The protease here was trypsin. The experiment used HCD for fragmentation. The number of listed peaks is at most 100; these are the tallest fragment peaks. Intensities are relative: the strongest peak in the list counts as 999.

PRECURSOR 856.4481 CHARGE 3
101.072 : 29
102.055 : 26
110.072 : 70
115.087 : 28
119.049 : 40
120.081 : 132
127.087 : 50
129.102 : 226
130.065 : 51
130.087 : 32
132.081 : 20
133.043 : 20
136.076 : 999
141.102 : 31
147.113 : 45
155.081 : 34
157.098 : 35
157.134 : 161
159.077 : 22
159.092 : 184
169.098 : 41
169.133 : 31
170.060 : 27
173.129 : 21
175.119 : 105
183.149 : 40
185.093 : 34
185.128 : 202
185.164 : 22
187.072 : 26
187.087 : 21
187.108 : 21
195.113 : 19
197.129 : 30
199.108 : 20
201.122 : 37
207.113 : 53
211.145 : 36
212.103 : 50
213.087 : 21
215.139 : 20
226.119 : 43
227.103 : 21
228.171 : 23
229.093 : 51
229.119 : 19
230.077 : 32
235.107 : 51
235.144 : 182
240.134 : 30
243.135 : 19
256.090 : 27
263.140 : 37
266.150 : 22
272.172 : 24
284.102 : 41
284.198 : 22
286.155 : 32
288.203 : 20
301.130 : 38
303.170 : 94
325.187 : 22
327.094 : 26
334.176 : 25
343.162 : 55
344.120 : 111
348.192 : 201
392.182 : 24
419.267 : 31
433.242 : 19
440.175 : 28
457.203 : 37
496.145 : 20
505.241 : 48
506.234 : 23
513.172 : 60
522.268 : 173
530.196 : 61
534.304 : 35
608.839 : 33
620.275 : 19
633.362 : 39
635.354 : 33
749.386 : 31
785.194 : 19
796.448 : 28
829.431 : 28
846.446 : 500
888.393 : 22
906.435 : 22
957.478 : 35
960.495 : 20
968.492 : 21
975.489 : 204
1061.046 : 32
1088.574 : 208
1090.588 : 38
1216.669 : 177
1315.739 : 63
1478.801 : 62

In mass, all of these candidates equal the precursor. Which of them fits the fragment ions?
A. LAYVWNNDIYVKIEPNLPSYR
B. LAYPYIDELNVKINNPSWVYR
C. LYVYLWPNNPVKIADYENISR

A fits best. Per candidate, the matched b and y ions number 14 for A, 3 for B and 1 for C.

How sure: 0.99
What each peak is:
102.055  imm(E)
136.076  imm(Y)
157.098  internal PS-CO
157.134  a2
159.092  imm(W)
175.119  y1
183.149  internal LP-CO
185.093  internal PS
185.128  b2
199.108  internal EP-CO
201.122  internal DI-CO
207.113  internal AY-CO
211.145  internal LP
212.103  internal PN
215.139  internal IE-CO
227.103  internal EP
228.171  internal VK
229.093  internal NN
229.119  internal DI
230.077  internal ND
235.107  internal AY
235.144  internal YV-CO
243.135  internal IE
263.140  internal YV
286.155  internal VW
301.130  internal WN
325.187  internal PNL
334.176  internal AYV
343.162  internal NDI
344.120  internal NND
348.192  b3
392.182  internal DIY
457.203  internal NNDI
505.241  y4-NH3
522.268  y4
530.196  internal WNND
608.839  y10^2+
635.354  y5
796.448  y13^2+
846.446  y7
957.478  y8-H2O
975.489  y8
1061.046  y17^2+
1088.574  y9
1216.669  y10
1315.739  y11
1478.801  y12